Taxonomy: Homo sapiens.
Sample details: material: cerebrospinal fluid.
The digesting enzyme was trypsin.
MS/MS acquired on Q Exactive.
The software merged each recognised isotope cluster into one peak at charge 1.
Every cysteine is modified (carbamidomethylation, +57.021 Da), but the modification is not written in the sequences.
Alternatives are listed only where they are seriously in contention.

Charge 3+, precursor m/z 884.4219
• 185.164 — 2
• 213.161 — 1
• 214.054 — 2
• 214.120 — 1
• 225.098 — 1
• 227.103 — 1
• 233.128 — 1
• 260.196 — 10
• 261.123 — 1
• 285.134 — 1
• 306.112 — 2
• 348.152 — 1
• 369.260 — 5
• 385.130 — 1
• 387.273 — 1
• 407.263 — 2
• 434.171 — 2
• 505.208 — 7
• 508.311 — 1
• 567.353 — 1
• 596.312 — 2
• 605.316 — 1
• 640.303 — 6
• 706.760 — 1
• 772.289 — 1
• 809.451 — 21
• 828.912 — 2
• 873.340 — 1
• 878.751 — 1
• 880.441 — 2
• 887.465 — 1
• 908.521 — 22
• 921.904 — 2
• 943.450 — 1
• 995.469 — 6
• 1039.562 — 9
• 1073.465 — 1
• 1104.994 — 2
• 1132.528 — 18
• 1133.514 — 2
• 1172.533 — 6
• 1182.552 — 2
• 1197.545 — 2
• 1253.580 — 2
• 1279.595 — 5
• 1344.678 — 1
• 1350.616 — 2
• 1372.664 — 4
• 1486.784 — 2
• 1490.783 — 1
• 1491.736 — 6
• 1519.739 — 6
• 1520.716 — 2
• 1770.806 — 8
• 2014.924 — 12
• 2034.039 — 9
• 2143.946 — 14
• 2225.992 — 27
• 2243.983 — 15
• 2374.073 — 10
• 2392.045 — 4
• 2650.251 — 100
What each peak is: none
Hits: none found